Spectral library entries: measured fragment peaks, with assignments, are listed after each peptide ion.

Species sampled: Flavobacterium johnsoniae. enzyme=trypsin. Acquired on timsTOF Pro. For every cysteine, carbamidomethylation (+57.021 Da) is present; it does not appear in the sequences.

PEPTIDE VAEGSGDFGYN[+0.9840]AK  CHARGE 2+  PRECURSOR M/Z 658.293
244.095 39
252.129 47
255.130 33
320.126 35 internal-GDF
329.182 29
333.176 20 y3
340.120 25
371.206 21
372.229 24
384.164 14
395.164 19
398.201 36
428.140 23
438.162 21
440.176 18
446.150 18
454.196 27
490.238 26
494.222 29
496.241 36 y4
497.194 17
501.238 43 b6
508.711 40 y10 2+
517.182 28
525.174 12
535.245 33
552.799 17
553.271 54 y5
555.270 21
570.198 32
608.762 26 y12 2+
617.270 24
640.243 28
650.448 40
650.771 32
660.317 59
665.301 18
674.280 29
684.272 20
685.270 21
690.356 28
700.333 15 y6
701.331 41
706.402 11
716.335 24
731.348 18
736.427 16
789.501 27
803.372 6
815.346 17 y7
848.430 34
870.344 20
871.924 10
872.350 14
872.771 8
920.510 20
989.497 17
999.440 22
1006.516 20
1015.448 27
1016.436 100 y10
1018.427 28
1145.464 43 y11
1170.567 7
1216.510 75 y12
P(correct): 90%

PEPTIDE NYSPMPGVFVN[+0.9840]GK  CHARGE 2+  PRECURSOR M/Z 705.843
233.089 19
246.125 13
250.119 19 a2
278.113 15 b2
301.156 17
319.163 18 y3
365.147 30 b3
381.243 13
444.188 3 b4-H2O
455.196 6
462.199 9 b4
476.176 13
487.318 10
500.285 10 internal-PGVFV
500.387 12
516.253 5
523.782 27
524.276 31
534.249 11
541.200 7
547.755 9
565.297 63 y5
567.293 47 y11 2+
567.784 15
577.230 6
582.385 13
594.245 10
594.295 11
608.270 6
615.317 17 internal-PGVFVN[+0.9840]
628.708 13
629.419 19
653.388 12
653.809 11
672.242 13
673.314 12
674.292 19
682.872 14
684.814 13
686.224 14
686.311 16
692.294 12
695.643 22
708.023 6
709.220 4
709.359 17
715.399 13
721.383 9 y7
722.400 9
728.379 21
734.439 9
740.002 16
743.025 12
753.247 7
758.850 13
767.872 18
784.064 9
785.355 9
785.382 13
796.386 6
799.414 9
800.428 19
815.396 5
816.423 16
818.424 18
819.440 66
825.410 12
828.428 17
830.468 10
835.445 8
844.410 20
848.379 11
874.006 7
885.951 9
893.963 3
896.308 11
899.639 8
912.423 10
924.343 10
931.482 10
935.454 6
936.990 12
939.459 11
949.484 27 y9
968.963 17
988.441 8
1031.989 14
1046.532 100 y10
1050.579 7
1077.521 9
1089.028 12
1089.567 7
1092.511 4 b10
1098.560 9
1116.546 4 y11-NH3
1133.578 36 y11
1135.558 5
1135.590 6
1139.585 9
1232.638 8
P(correct): 95%

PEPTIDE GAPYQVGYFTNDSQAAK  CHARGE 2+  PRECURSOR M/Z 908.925
233.130 12
246.128 10
278.142 6
361.191 12
376.156 9
389.184 44 b4
389.203 4
400.254 10
417.247 8 y4
420.192 7
432.226 14
460.254 16
471.220 14
488.242 7
490.259 12
504.281 15 y5
517.237 29 b5
533.258 14
546.273 10
571.287 14
599.282 14 b6-NH3
616.307 68 b6
624.799 14
656.309 18 b7-NH3
669.351 8
673.298 10
689.372 10
713.274 14
720.805 10
722.310 11
733.343 25 y7
746.244 6
752.847 8
770.357 5
795.291 13
818.370 4 b8-H2O
819.389 11
829.410 14
834.383 10 y8
836.393 42 b8
836.929 3
840.294 7
844.900 55 y15 2+
845.397 75 y15 2+ iso1
855.381 7
864.287 12
878.863 7
878.971 18
885.909 3
888.480 21
900.909 27
910.917 16
923.351 13
940.502 7
981.479 16 y9
983.465 22 b9
984.408 9
984.445 18
987.257 3
1039.445 10
1085.457 10
1086.527 7
1146.470 11
1146.538 7
1201.563 23 y11
1202.549 31
1205.767 6
1300.606 51 y12
1303.792 7
1313.581 10 b12
1427.591 13
1472.622 7
1528.693 7 b14
1591.769 8 y14
1819.913 100
P(correct): 99%